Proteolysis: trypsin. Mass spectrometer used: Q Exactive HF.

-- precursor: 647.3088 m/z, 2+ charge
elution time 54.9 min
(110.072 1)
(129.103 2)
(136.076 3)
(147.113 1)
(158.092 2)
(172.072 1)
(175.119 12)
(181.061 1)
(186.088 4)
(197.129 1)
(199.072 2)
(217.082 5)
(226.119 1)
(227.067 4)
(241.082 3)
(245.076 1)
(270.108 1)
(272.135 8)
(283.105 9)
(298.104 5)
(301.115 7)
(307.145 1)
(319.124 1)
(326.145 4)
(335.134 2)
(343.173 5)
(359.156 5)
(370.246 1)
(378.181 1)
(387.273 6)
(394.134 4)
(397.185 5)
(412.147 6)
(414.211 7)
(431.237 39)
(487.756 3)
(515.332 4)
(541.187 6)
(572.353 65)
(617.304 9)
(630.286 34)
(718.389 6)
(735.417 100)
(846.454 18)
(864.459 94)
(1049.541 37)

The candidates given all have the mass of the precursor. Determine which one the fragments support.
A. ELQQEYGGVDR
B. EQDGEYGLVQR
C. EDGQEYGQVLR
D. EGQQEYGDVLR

Choice C, EDGQEYGQVLR. Totals of matched b and y ions: 1 for A, 5 for B, 8 for C and 2 for D.

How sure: very high, 99%
Peaks accounted for:
- 136.076: imm. Y
- 158.092: y1-NH3
- 175.119: y1
- 186.088: internal GQ
- 217.082: a2
- 227.067: b2-H2O
- 245.076: b2
- 301.115: internal DGQ
- 370.246: y3-NH3
- 387.273: y3
- 412.147: b4-H2O
- 487.756: y8-H2O 2+
- 515.332: y4
- 541.187: b5-H2O
- 572.353: y5
- 718.389: y6-NH3
- 735.417: y6
- 846.454: y7-H2O
- 864.459: y7
- 1049.541: y9